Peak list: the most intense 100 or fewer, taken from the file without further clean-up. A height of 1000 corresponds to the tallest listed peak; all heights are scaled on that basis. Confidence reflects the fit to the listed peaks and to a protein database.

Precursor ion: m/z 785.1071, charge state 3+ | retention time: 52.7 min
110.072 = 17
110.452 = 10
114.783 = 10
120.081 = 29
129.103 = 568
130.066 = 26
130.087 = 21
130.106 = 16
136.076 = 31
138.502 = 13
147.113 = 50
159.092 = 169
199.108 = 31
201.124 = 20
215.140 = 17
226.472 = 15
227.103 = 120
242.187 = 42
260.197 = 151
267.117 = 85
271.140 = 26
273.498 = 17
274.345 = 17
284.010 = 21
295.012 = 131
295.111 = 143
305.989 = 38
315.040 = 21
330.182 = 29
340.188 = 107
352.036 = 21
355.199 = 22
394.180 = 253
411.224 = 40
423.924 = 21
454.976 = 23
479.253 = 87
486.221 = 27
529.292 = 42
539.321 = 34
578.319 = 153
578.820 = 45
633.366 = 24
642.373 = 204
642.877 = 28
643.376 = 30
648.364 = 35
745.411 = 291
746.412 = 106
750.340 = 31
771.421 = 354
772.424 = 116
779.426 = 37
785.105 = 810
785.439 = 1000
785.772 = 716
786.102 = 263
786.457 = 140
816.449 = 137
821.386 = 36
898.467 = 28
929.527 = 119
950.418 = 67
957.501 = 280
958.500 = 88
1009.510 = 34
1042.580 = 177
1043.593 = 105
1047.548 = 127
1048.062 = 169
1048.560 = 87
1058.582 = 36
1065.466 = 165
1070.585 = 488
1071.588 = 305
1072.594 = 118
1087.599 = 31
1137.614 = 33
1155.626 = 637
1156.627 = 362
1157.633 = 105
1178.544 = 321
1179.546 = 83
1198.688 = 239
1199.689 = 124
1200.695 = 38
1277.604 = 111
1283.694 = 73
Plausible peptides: {"RMIQIEWIKPELAPVSSDLK": "secure"}
Modified residues: none
Precursor mass error: +5.1 ppm
Matched intensity: 77%
Bond coverage: 14 of 19
Protein match: Interleukin-31 receptor subunit alpha (IL31RA, Q8NI17)
Residues: 138-157
Residues whose order the peaks leave open: R1-I3, V15-D18
Fragment annotation: y1-H2O at 129.103 | y1-NH3 at 130.087 | y1-H2O iso1 at 130.106 | y1 at 147.113 | W immonium at 159.092 | internal PE-CO at 199.108 | b3++ at 201.124 | internal PE at 227.103 | y2-H2O at 242.187 | y2 at 260.197 | internal PEL at 340.188 | internal KPE at 355.199 | internal PELA at 411.224 | b7++ at 479.253 | internal PVSSD at 486.221 | b4 at 529.292 | y11++ at 578.319 | y11++ iso1 at 578.820 | y12-H2O++ at 633.366 | b5 at 642.373 | b5 iso1 at 643.376 | y6 at 648.364 | y7 at 745.411 | y7 iso1 at 746.412 | b6 at 771.421 | b6 iso1 at 772.424 | precursor-NH3+++ at 779.426 | precursor+++ at 785.105 | precursor+++ iso1 at 785.439 | precursor+++ iso2 at 785.772 | precursor+++ iso3 at 786.102 | y8 at 816.449 | y9 at 929.527 | b7 at 957.501 | b7 iso1 at 958.500 | b18++ at 1047.548 | y10 at 1058.582 | b8 at 1070.585 | b8 iso1 at 1071.588 | b8 iso2 at 1072.594 | y11-H2O at 1137.614 | y11 at 1155.626 | y11 iso1 at 1156.627 | y11 iso2 at 1157.633 | b9 at 1198.688 | b9 iso1 at 1199.689 | b9 iso2 at 1200.695

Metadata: Derived from Homo sapiens. Digestion enzyme: trypsin. The technique used to fragment the peptides was HCD.